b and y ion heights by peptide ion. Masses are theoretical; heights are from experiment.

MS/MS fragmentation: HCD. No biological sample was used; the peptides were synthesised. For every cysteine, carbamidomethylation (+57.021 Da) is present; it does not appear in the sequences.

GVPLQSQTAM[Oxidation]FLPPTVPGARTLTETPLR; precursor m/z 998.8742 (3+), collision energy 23
157.097 (1.0) b2
175.119 (1.1) y1
254.150 (2.1) b3
367.234 (1.5) b4
385.256 (0.7) y3
486.303 (2.8) y4
495.293 (5.2) b5
582.325 (2.3) b6
607.846 (0.6) y11^2+
656.373 (22.7) y12^2+
705.907 (3.0) y13^2+
710.383 (2.4) b7
804.957 (4.7) y15^2+
811.431 (2.6) b8
853.483 (100.0) y16^2+
882.468 (2.6) b9
910.025 (12.0) y17^2+
983.560 (10.4) y18^2+
1029.503 (2.2) b10
1057.077 (8.6) y19^2+
1092.596 (10.3) y20^2+
1143.120 (11.1) y21^2+
1176.572 (2.4) b11
1207.149 (5.6) y22^2+
1250.665 (11.7) y23^2+
1289.656 (12.0) b12
1314.694 (4.6) y24^2+
1371.236 (1.2) y25^2+
1386.709 (0.8) b13
1419.763 (2.7) y26^2+
1683.877 (1.1) b16

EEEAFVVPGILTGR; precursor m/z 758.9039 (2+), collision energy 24
175.119 (0.3) y1
232.140 (1.3) y2
259.092 (5.9) b2
333.188 (1.5) y3
357.219 (0.6) y7^2+
388.135 (7.1) b3
406.753 (0.4) y8^2+
446.272 (4.8) y4
459.172 (9.0) b4
529.821 (0.3) y10^2+
559.356 (0.4) y5
606.241 (12.6) b5
616.378 (2.1) y6
705.309 (21.5) b6
713.430 (100.0) y7
804.377 (14.1) b7
812.499 (51.3) y8
901.430 (0.4) b8
911.567 (37.5) y9
1058.636 (21.4) y10
1071.536 (1.0) b10
1129.673 (8.7) y11
1258.715 (3.0) y12

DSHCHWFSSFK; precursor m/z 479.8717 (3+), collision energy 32
147.113 (45.0) y1
203.066 (7.8) b2
294.181 (34.2) y2
319.111 (9.7) b5^2+
340.125 (16.0) b3
381.213 (22.9) y3
401.200 (3.2) y6^2+
412.151 (33.1) b6^2+
468.245 (71.0) y4
469.730 (9.3) y7^2+
485.685 (13.5) b7^2+
500.156 (29.3) b4
529.201 (14.5) b8^2+
549.745 (17.4) y8^2+
572.717 (5.3) b9^2+
615.314 (100.0) y5
618.274 (16.0) y9^2+
637.215 (65.7) b5
661.790 (2.2) y10^2+
801.393 (32.0) y6
823.294 (15.8) b6
938.452 (8.4) y7
970.362 (3.1) b7
1098.483 (5.3) y8

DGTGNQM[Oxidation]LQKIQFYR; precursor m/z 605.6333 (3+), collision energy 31
173.056 (17.1) b2
175.119 (20.0) y1
274.103 (11.7) b3
338.182 (16.2) y2
427.748 (25.3) y6^2+
485.251 (41.6) y3
491.777 (10.9) y7^2+
548.319 (14.5) y8^2+
613.309 (100.0) y4
621.837 (27.5) y9^2+
685.866 (17.2) y10^2+
726.393 (75.3) y5
742.888 (23.9) y11^2+
771.398 (81.1) y12^2+
821.922 (13.8) y13^2+
854.488 (40.2) y6
982.547 (31.2) y7
1095.631 (13.4) y8

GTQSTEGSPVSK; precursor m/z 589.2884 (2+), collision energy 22
147.113 (8.0) y1
159.076 (11.1) b2
234.145 (27.1) y2
287.135 (20.5) b3
333.213 (2.0) y3
374.167 (26.3) b4
402.709 (1.0) y8^2+
430.266 (47.0) y4
475.215 (12.9) b5
510.254 (93.7) y10^2+
517.298 (15.9) y5
560.778 (6.4) y11^2+
574.320 (86.2) y6
604.257 (19.7) b6
661.279 (5.1) b7
703.362 (71.6) y7
748.311 (14.1) b8
804.410 (53.4) y8
891.442 (100.0) y9
944.432 (11.2) b10
1019.500 (12.4) y10
1031.464 (5.4) b11

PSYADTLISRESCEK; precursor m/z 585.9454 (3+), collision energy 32
147.113 (36.4) y1
185.092 (40.7) b2
276.155 (5.7) y2
348.155 (5.8) b3
436.186 (4.9) y3
534.219 (9.8) b5
611.808 (31.8) y10^2+
669.322 (28.7) y11^2+
704.840 (37.3) y12^2+
786.372 (56.0) y13^2+
829.888 (100.0) y14^2+
895.394 (21.1) y7
1008.478 (14.9) y8

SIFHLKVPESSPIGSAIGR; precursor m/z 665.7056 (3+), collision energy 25
201.123 (8.4) b2
345.224 (2.9) y3
385.730 (100.0) y8^2+
416.262 (2.3) y4
429.246 (11.0) y9^2+
461.779 (1.9) b8^2+
485.251 (3.1) b4
503.294 (10.2) y5
526.300 (16.5) b9^2+
560.315 (62.1) y6
569.816 (10.3) b10^2+
585.809 (41.3) y12^2+
598.335 (10.2) b5
613.332 (64.6) b11^2+
635.344 (10.8) y13^2+
661.859 (13.8) b12^2+
673.399 (18.4) y7
699.391 (10.7) y14^2+
718.401 (26.8) b13^2+
726.430 (3.3) b6
746.912 (8.1) b14^2+
755.933 (14.1) y15^2+
770.452 (78.4) y8
824.462 (20.5) y16^2+
825.498 (24.5) b7
857.484 (11.0) y9
882.488 (2.5) b17^2+
897.997 (17.2) y17^2+
944.516 (17.2) y10
1051.594 (2.6) b9
1073.559 (3.9) y11
1138.625 (3.5) b10
1170.611 (11.7) y12
1225.658 (30.3) b11

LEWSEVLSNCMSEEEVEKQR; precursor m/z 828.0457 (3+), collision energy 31
175.119 (13.4) y1
216.140 (4.3) y3^2+
243.134 (61.6) b2
303.178 (18.0) y2
429.213 (14.7) b3
431.272 (24.9) y3
516.245 (8.9) b4
560.315 (26.3) y4
567.275 (2.9) y9^2+
645.288 (4.6) b5
659.383 (20.7) y5
712.811 (16.4) y11^2+
744.356 (2.8) b6
769.832 (25.6) y12^2+
788.426 (15.1) y6
813.348 (100.0) y13^2+
869.890 (93.6) y14^2+
917.469 (20.9) y7
919.425 (41.1) y15^2+
983.946 (31.5) y16^2+
1027.462 (59.4) y17^2+
1046.511 (15.6) y8
1120.502 (36.3) y18^2+
1133.543 (41.8) y9
1185.023 (4.2) y19^2+
1264.584 (21.9) y10
1424.615 (7.6) y11
1538.657 (2.6) y12
1625.689 (9.4) y13

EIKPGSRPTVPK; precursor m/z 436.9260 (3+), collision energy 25
147.113 (11.2) y1
243.134 (3.6) b2
244.166 (24.2) y2
421.248 (3.1) y8^2+
469.775 (100.0) y9^2+
525.303 (6.6) b5
533.306 (21.6) b10^2+
533.822 (38.5) y10^2+
581.833 (12.2) b11^2+

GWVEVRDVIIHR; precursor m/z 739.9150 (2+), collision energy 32
175.119 (100.0) y1
244.108 (49.3) b2
312.178 (14.5) y2
343.176 (13.4) b3
425.262 (14.3) y3
454.775 (3.8) y7^2+
471.246 (1.9) b8^2+
472.219 (9.1) b4
504.309 (57.3) y8^2+
538.346 (7.5) y4
568.830 (2.9) y9^2+
571.287 (2.5) b5
618.365 (4.2) y10^2+
637.414 (39.9) y5
652.859 (7.1) b11^2+
711.404 (2.8) y11^2+
727.389 (8.1) b6
752.441 (22.6) y6
842.416 (29.4) b7
908.542 (1.9) y7
941.484 (7.5) b8
1054.568 (20.1) b9
1136.653 (1.2) y9
1167.652 (34.7) b10
1304.711 (39.9) b11

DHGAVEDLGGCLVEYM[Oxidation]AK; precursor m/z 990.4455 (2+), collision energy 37
147.113 (9.4) y1
218.150 (13.1) y2
253.093 (100.0) b2
310.115 (68.8) b3
365.185 (17.1) y3
381.152 (57.0) b4
480.220 (22.7) b5
528.249 (10.7) y4
609.263 (8.5) b6
657.291 (9.8) y5
724.290 (19.5) b7
837.374 (10.4) b8
951.417 (5.6) b10
1111.447 (6.1) b11
1143.517 (7.0) y10
1224.531 (4.9) b12
1323.600 (3.7) b13

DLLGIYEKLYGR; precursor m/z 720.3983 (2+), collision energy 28
175.119 (3.9) y1
229.118 (59.7) b2
232.140 (11.7) y2
342.202 (20.1) b3
395.204 (19.5) y3
399.224 (72.7) b4
464.748 (11.1) y7^2+
508.288 (19.0) y4
512.308 (20.0) b5
521.290 (11.5) y8^2+
549.801 (65.2) y9^2+
606.343 (100.0) y10^2+
636.383 (23.3) y5
662.885 (30.6) y11^2+
675.371 (4.5) b6
765.425 (27.1) y6
804.414 (4.5) b7
928.489 (90.6) y7
932.509 (1.6) b8
1041.573 (13.3) y8
1045.593 (5.6) b9
1098.594 (62.8) y9
1208.656 (3.1) b10
1211.678 (12.9) y10
1265.678 (0.8) b11

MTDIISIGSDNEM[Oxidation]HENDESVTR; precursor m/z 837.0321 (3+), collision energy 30
175.119 (11.8) y1
233.095 (19.8) b2
276.167 (6.9) y2
348.122 (100.0) b3
375.235 (2.8) y3
461.206 (42.3) b4
462.267 (12.9) y4
543.744 (4.0) y9^2+
574.291 (8.8) b5
591.310 (20.4) y5
617.262 (4.7) y10^2+
661.323 (5.9) b6
706.337 (6.0) y6
738.805 (12.0) y12^2+
796.318 (6.2) y13^2+
820.380 (16.5) y7
839.834 (14.2) y14^2+
868.345 (63.2) y15^2+
924.887 (23.6) y16^2+
949.422 (21.4) y8
959.893 (12.5) b17^2+
968.403 (63.2) y17^2+
1024.945 (34.6) y18^2+
1081.487 (4.7) y19^2+
1086.481 (21.3) y9
1139.000 (6.5) y20^2+
1233.516 (5.9) y10
1362.559 (3.4) y11